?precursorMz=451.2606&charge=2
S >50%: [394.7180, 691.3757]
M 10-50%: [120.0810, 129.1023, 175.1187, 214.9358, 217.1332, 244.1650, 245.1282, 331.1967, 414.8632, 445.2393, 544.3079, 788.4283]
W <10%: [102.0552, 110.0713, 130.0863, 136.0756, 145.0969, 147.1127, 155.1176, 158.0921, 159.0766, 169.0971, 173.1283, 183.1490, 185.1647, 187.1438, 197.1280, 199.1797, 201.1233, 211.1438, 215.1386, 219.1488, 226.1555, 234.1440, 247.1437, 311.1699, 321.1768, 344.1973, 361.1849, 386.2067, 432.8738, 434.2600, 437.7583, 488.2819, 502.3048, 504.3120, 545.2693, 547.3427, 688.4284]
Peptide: IPFVNSPK (99%)
Modifications: none | Formula: C43H68N10O11 | Monoisotopic mass: 900.5069 Da | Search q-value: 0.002
Labelled peaks:
- immonium F, 120.08
- y1-H2O, 129.10
- y1-NH3, 130.09
- y1, 147.11
- a2, 183.15
- b2, 211.14
- internal-PF-CO, 217.13
- internal-FV-CO, 219.15
- y2-H2O, 226.16
- y2, 244.17
- internal-PF, 245.13
- internal-FV, 247.14
- y3, 331.20
- internal-PFV, 344.20
- internal-FVN, 361.18
- y7-NH3^2+, 386.21
- y7^2+, 394.72
- y4, 445.24
- y5, 544.31
- internal-PFVNS, 545.27
- y6, 691.38
- y7, 788.43

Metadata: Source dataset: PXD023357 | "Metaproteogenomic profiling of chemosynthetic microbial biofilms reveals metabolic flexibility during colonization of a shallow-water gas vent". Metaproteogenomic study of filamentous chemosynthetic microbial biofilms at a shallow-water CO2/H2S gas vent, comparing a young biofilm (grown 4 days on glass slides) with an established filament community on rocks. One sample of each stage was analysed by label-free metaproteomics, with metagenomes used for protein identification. Recorded for this sample: organism: microbial mat metagenome (Epsilon- and Gammaproteobacteria); material: filamentous microbial biofilm; setting: shallow-water marine gas vent, about 3 m depth; extract: total protein, Laemmli buffer and urea, in-gel trypsin digest; method: label-free nanoLC-MS/MS, C18, Q Exactive HF, data-dependent acquisition. Proteolysis: trypsin.